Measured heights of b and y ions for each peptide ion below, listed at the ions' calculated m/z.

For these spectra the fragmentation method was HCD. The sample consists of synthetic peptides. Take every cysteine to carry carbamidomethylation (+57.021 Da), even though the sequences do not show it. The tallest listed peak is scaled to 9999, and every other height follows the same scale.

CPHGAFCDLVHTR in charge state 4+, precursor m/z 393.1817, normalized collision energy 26
[175.12, 3701] "y1"
[198.08, 1100] "b3++"
[207.12, 2800] "y3++"
[226.59, 1200] "b4++"
[256.65, 1300] "y4++"
[262.11, 800] "b5++"
[276.17, 2900] "y2"
[300.82, 700] "y7+++"
[313.19, 1700] "y5++"
[335.64, 400] "b6++"
[349.84, 1899] "y8+++"
[370.71, 3701] "y6++"
[395.15, 500] "b3"
[413.23, 9999] "y3"
[415.66, 600] "b7++"
[438.21, 1700] "y11+++"
[450.72, 7699] "y7++"
[452.17, 1000] "b4"
[470.56, 2300] "y12+++"
[473.17, 2500] "b8++"
[512.29, 4699] "y4"
[523.21, 2099] "b5"
[524.26, 2400] "y8++"
[559.77, 300] "y9++"
[588.28, 1000] "y10++"
[625.38, 1800] "y5"
[656.81, 300] "y11++"
[670.28, 900] "b6"
[740.40, 1600] "y6"
[900.44, 500] "y7"
[945.33, 900] "b8"

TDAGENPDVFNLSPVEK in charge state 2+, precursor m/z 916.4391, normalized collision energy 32
[147.11, 900] "y1"
[217.08, 3701] "b2"
[276.16, 1899] "y2"
[288.12, 2099] "b3"
[345.14, 1500] "b4"
[375.22, 500] "y3"
[472.28, 9999] "y4"
[474.18, 1999] "b5"
[559.31, 5497] "y5"
[588.23, 1400] "b6"
[622.83, 1400] "y11++"
[672.39, 1800] "y6"
[685.28, 200] "b7"
[786.44, 2700] "y7"
[808.40, 100] "y15++"
[899.37, 400] "b9"
[933.50, 4799] "y8"
[1032.57, 1800] "y9"
[1046.44, 100] "b10"
[1147.60, 1200] "y10"
[1244.65, 9901] "y11"
[1273.57, 100] "b12"
[1358.70, 1899] "y12"
[1487.74, 300] "y13"
[1544.76, 600] "y14"

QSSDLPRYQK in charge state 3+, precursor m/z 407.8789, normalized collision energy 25
[147.11, 1666] "y1"
[216.10, 185] "b2"
[297.67, 185] "y4++"
[346.20, 6850] "y5++"
[402.74, 9999] "y6++"
[438.23, 185] "y3"
[460.25, 4443] "y7++"
[503.77, 9257] "y8++"
[538.26, 1482] "b9++"
[547.29, 4074] "y9++"
[594.34, 185] "y4"
[691.39, 2964] "y5"
[804.47, 185] "y6"

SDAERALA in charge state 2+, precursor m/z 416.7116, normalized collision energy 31
[203.07, 3701] "b2"
[203.14, 400] "y2"
[274.10, 200] "b3"
[280.13, 300] "b5++"
[315.65, 100] "b6++"
[430.28, 1500] "y4"
[559.25, 1100] "b5"
[559.32, 2800] "y5"
[630.36, 9999] "y6"
[743.37, 400] "b7"
[745.38, 2500] "y7"

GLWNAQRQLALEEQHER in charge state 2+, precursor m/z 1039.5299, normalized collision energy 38
[171.11, 222] "b2"
[175.12, 9999] "y1"
[304.16, 3110] "y2"
[357.19, 666] "b3"
[441.22, 1777] "y3"
[542.27, 1111] "b5"
[569.28, 3999] "y4"
[698.32, 3554] "y5"
[704.87, 444] "y11++"
[826.43, 1555] "b7"
[827.36, 1333] "y6"
[940.45, 1777] "y7"
[952.47, 666] "b16++"
[954.49, 1111] "b8"
[1011.49, 3332] "y8"
[1067.57, 1111] "b9"
[1124.57, 1999] "y9"
[1138.61, 1111] "b10"
[1252.63, 2444] "y10"
[1380.74, 1333] "b12"
[1509.78, 1111] "b13"
[1637.84, 666] "b14"

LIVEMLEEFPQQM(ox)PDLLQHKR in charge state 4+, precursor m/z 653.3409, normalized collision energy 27
[175.12, 400] "y1"
[227.18, 1300] "b2"
[303.21, 100] "y2"
[326.24, 200] "b3"
[397.75, 400] "y6++"
[440.27, 300] "y3"
[455.29, 500] "b4"
[502.93, 6699] "y12+++"
[503.79, 700] "y8++"
[551.96, 1000] "y13+++"
[568.33, 300] "y4"
[577.31, 500] "y9++"
[586.33, 800] "b5"
[641.34, 700] "y10++"
[681.42, 200] "y5"
[699.41, 600] "b6"
[705.37, 600] "y11++"
[753.90, 9999] "y12++"
[794.50, 300] "y6"
[827.43, 1200] "y13++"
[828.45, 1000] "b7"
[891.95, 700] "y14++"
[956.47, 600] "y15++"
[957.50, 1500] "b8"
[1006.58, 600] "y8"
[1013.01, 300] "y16++"
[1078.54, 300] "y17++"
[1104.56, 200] "b9"

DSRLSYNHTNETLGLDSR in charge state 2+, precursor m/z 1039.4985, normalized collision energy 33
[175.12, 1000] "y1"
[262.15, 9999] "y2"
[359.17, 600] "b3"
[377.18, 300] "y3"
[472.25, 200] "b4"
[547.28, 400] "y5"
[621.81, 100] "y11++"
[659.29, 200] "b11++"
[660.37, 200] "y6"
[678.83, 100] "y12++"
[709.82, 200] "b12++"
[722.35, 200] "b6"
[761.42, 700] "y7"
[766.36, 100] "b13++"
[794.87, 300] "b14++"
[803.88, 100] "y14++"
[836.39, 300] "b7"
[851.41, 100] "b15++"
[860.42, 100] "y15++"
[890.46, 200] "y8"
[908.93, 200] "b16++"
[938.47, 300] "y16++"
[981.99, 5400] "y17++"
[1004.50, 500] "y9"
[1074.50, 200] "b9"
[1105.55, 500] "y10"
[1242.61, 400] "y11"
[1317.58, 400] "b11"
[1356.65, 300] "y12"
[1519.71, 100] "y13"
[1588.73, 100] "b14"
[1606.75, 200] "y14"
[1701.82, 500] "b15"
[1719.83, 300] "y15"
[1816.85, 1700] "b16"

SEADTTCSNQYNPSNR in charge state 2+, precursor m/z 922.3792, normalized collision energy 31
[175.12, 400] "y1"
[217.08, 2300] "b2"
[288.12, 400] "b3"
[289.16, 400] "y2"
[376.19, 200] "y3"
[403.15, 900] "b4"
[473.25, 9999] "y4"
[504.19, 300] "b5"
[587.29, 2900] "y5"
[750.35, 2099] "y6"
[878.41, 1400] "y7"
[992.45, 1100] "y8"
[1079.49, 2400] "y9"
[1239.52, 2800] "y10"
[1340.56, 1300] "y11"
[1556.64, 300] "y13"

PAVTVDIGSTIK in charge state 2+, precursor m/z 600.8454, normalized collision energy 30
[147.11, 600] "y1"
[169.10, 9999] "b2"
[260.20, 300] "y2"
[268.17, 3701] "b3"
[361.24, 400] "y3"
[369.21, 1300] "b4"
[448.28, 400] "y4"
[468.28, 300] "b5"
[505.30, 1500] "y5"
[583.31, 700] "b6"
[618.38, 2199] "y6"
[733.41, 3501] "y7"
[832.48, 3200] "y8"
[933.53, 8100] "y9"
[1032.59, 5898] "y10"
[1103.63, 3000] "y11"

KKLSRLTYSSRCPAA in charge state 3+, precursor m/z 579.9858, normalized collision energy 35
[129.10, 4199] "b2++"
[257.20, 400] "b2"
[258.14, 500] "y3"
[414.28, 200] "b7++"
[418.18, 200] "y4"
[495.81, 100] "b8++"
[641.32, 100] "y11++"
[660.89, 100] "b11++"
[661.31, 200] "y6"
[684.84, 1300] "y12++"
[741.38, 9999] "y13++"
[748.34, 600] "y7"
[805.43, 9198] "y14++"
[824.95, 100] "b14++"
[911.40, 300] "y8"

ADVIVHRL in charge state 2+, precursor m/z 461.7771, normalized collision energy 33
[187.07, 1700] "b2"
[262.67, 700] "y4++"
[286.14, 3701] "b3"
[288.20, 1000] "y2"
[319.21, 1100] "y5++"
[368.75, 600] "y6++"
[399.22, 500] "b4"
[425.26, 4499] "y3"
[426.26, 1100] "y7++"
[524.33, 9999] "y4"
[637.41, 5400] "y5"
[736.48, 1200] "y6"
[851.51, 400] "y7"

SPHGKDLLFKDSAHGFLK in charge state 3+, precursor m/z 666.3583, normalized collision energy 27
[147.11, 4001] "y1"
[185.09, 2001] "b2"
[260.20, 3000] "y2"
[322.15, 3000] "b3"
[464.29, 3000] "y4"
[501.77, 4001] "y9++"
[562.32, 2001] "b10++"
[575.31, 4001] "y10++"
[601.35, 2001] "y5"
[619.83, 2001] "b11++"
[622.29, 2001] "b6"
[672.38, 1000] "y6"
[688.39, 5000] "y12++"
[745.90, 1000] "y13++"
[759.41, 4001] "y7"
[767.39, 1000] "b14++"
[809.95, 1000] "y14++"
[838.46, 9999] "y15++"
[848.46, 2001] "b8"
[869.44, 2001] "b16++"
[874.44, 9999] "y8"
[906.99, 7002] "y16++"
[925.98, 3000] "b17++"
[995.53, 2001] "b9"
[1002.54, 4001] "y9"
[1149.61, 2001] "y10"

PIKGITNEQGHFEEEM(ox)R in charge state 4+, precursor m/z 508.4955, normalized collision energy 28
[175.12, 1000] "y1"
[211.14, 2400] "b2"
[255.18, 600] "b5++"
[305.70, 1400] "b6++"
[322.15, 2600] "y2"
[339.24, 1200] "b3"
[362.72, 1400] "b7++"
[392.54, 1600] "b11+++"
[396.26, 1400] "b4"
[427.24, 1600] "b8++"
[428.68, 1800] "y6++"
[441.57, 800] "b12+++"
[451.20, 1800] "y3"
[474.53, 400] "y11+++"
[484.58, 1600] "b13+++"
[497.21, 3401] "y7++"
[525.72, 7201] "y8++"
[527.59, 600] "b14+++"
[570.61, 400] "b15+++"
[580.24, 3999] "y4"
[588.31, 3401] "b11++"
[589.75, 7402] "y9++"
[607.61, 6601] "y15+++"
[610.39, 2199] "b6"
[654.27, 9398] "y10++"
[709.28, 4399] "y5"
[711.29, 9999] "y11++"
[724.44, 800] "b7"
[726.37, 400] "b13++"
[761.82, 2199] "y12++"
[790.89, 600] "b14++"
[846.87, 2800] "y14++"
[853.48, 400] "b8"
[856.35, 4199] "y6"
[993.41, 400] "y7"
[1050.43, 600] "y8"